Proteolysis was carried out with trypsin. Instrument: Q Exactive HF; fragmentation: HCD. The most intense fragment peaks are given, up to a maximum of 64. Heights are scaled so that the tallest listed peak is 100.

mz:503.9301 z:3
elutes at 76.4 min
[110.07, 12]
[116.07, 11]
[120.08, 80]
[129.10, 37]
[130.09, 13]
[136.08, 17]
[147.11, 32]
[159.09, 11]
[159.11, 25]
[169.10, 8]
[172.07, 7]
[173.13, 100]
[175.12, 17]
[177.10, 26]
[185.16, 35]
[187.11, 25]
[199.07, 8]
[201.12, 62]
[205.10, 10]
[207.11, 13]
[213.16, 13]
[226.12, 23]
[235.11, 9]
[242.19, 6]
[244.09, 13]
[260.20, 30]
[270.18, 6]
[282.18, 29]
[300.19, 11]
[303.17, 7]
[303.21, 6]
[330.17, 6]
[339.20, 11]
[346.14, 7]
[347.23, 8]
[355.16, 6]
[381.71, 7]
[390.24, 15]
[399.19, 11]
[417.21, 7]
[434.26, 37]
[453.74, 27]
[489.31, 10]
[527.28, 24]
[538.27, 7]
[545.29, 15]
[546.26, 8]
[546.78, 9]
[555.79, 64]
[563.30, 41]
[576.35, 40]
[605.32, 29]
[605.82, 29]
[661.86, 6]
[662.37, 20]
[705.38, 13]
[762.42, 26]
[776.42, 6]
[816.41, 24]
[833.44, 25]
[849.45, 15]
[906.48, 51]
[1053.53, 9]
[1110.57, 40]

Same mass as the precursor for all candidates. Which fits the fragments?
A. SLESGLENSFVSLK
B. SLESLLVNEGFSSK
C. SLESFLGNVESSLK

C

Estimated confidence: 99%
Interpreted peaks:
- imm(F), 120.08
- y1-H2O+, 129.10
- y1-NH3+, 130.09
- y1+, 147.11
- a2+, 173.13
- b2+, 201.12
- y2-H2O+, 242.19
- y2+, 260.20
- b3+, 330.17
- y3+, 347.23
- b4-H2O+, 399.19
- y4+, 434.26
- y5-H2O+, 545.29
- b5-H2O+, 546.26
- y5+, 563.30
- y6+, 662.37
- y7+, 776.42
- y8-NH3+, 816.41
- y8+, 833.44
Likely also present: VSLVGFGSWSVSKR/3 at m/z 503.61, with y1+ 175.12, b2+ 187.11, b3+ 300.19, y3+ 390.24, y4+ 489.31, y5+ 576.35, y6+ 762.42, y8+ 906.48, y10+ 1110.57